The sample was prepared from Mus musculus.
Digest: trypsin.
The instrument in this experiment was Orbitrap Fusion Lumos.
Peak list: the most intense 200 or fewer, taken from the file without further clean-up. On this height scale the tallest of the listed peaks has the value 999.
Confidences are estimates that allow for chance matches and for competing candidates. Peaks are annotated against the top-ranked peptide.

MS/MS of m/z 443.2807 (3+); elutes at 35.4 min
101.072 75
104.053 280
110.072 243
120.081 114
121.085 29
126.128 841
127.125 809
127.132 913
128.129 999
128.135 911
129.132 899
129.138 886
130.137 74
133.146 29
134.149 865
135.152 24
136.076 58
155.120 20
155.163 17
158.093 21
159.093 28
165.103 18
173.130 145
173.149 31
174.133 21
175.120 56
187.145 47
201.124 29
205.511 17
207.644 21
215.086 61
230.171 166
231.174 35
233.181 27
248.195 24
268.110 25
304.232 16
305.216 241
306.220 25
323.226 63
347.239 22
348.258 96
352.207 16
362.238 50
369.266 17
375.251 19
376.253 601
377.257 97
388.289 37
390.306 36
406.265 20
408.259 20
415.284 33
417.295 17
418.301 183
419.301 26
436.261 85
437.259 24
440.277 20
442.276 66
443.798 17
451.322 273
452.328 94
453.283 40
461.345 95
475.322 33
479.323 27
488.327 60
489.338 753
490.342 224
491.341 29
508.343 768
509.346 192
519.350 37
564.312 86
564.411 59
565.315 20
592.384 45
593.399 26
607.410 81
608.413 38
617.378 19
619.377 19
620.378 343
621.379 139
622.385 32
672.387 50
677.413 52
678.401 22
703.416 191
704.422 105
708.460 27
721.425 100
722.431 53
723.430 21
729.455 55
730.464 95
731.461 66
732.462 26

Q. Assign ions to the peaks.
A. 451.322 y1+, 508.343 y2+, 607.410 y3+, 708.460 y4+, 376.253 b1+, 489.338 b2+, 620.378 b3+, 721.425 b4+, 703.416 b4-H2O+, 348.258 a1+, 461.345 a2+, 592.384 a3+, 173.130 int. TV-CO, 201.124 int. TV, 104.053 Imm-M, 305.216 whole tag, 126.128 tag reporter, 127.125 tag reporter, 127.132 tag reporter, 128.129 tag reporter, 128.135 tag reporter, 129.132 tag reporter, 129.138 tag reporter, 130.137 tag reporter, 133.146 tag reporter, 134.149 tag reporter, 135.152 tag reporter, 174.133 int. TV-CO iso1, 306.220 whole tag iso1, 377.257 b1+ iso1, 452.328 y1+ iso1, 490.342 b2+ iso1, 491.341 b2+ iso2, 509.346 y2+ iso1, 608.413 y3+ iso1, 621.379 b3+ iso1, 622.385 b3+ iso2, 704.422 b4-H2O+ iso1, 722.431 b4+ iso1, 723.430 b4+ iso2

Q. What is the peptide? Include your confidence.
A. [TMTpro]-ALMTVGK[TMTpro] (98%)

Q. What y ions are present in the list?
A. y1, y2, y3 and y4.

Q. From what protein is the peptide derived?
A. Asparagine--tRNA ligase, cytoplasmic (Nars1, Q8BP47), residues 43 to 49.